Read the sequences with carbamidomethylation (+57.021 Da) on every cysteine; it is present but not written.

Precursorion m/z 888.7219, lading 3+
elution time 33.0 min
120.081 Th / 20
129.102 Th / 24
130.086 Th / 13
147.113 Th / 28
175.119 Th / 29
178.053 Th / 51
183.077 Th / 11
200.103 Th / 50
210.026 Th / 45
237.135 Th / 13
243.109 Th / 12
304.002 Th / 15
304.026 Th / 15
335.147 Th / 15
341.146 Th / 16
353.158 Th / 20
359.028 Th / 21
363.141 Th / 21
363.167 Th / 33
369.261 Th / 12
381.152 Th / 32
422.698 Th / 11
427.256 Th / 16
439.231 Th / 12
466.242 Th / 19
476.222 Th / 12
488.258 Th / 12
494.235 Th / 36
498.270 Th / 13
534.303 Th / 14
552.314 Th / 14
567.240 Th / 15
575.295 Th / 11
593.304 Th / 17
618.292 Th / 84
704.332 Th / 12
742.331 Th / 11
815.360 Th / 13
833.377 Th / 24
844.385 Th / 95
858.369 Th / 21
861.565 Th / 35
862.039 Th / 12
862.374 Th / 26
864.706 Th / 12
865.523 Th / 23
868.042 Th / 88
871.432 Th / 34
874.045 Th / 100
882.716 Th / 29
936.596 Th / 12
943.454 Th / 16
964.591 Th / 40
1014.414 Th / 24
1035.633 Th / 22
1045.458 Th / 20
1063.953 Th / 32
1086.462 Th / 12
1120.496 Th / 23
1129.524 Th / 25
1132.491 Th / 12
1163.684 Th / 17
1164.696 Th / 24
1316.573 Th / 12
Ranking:
- EGGHIVYDQLPTPSSPDESENQAR with a calcium ion in place of two protons (+37.947 Da) (unlocalised) - 0.40
Assigned peaks:
m/z 175.12: y1 +R
m/z 488.26: y4 +NQA
m/z 704.33: y6 +SE
m/z 833.38: y7 +E
m/z 1045.46: y9 +PD
m/z 1132.49: y10 +S
m/z 1316.57: y12 +PS
m/z 381.15: b4
m/z 494.24: b5 +I
m/z 593.30: b6 +V
m/z 815.36: y7-18
m/z 363.14: b4-18
m/z 476.22: b5-18
m/z 575.30: b6-18
m/z 567.24: b10-17^2
m/z 353.16: a4
m/z 466.24: a5
m/z 882.72: precursor-18^3

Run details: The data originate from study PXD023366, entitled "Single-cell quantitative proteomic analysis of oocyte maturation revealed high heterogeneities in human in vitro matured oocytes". organism=Homo sapiens. The sample: material: oocyte (single cell); time: metaphase II; treatment: in vivo maturation. The enzyme used for digestion was trypsin. Instrument: Q Exactive HF; fragmentation: HCD.